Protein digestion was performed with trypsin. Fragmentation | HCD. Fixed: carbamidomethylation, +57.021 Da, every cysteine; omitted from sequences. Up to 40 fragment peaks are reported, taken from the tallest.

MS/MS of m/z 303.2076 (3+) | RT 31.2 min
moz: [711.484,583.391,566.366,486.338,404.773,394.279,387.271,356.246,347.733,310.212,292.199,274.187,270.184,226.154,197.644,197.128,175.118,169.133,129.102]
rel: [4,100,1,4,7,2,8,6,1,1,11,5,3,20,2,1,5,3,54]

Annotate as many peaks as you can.
  175.12 y1+
  274.19 y2+
  387.27 y3+
  486.34 y4+
  583.39 y5+
  292.20 y5++
  711.48 y6+
  356.25 y6++
  404.77 y7++
  270.18 y7+++
  197.13 b2+
  566.37 y5-NH3+
  347.73 y6-NH3++
  169.13 a2+
  226.15 internal PK
  310.21 internal PVL

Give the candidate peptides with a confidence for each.
VPKPVLVR [very high]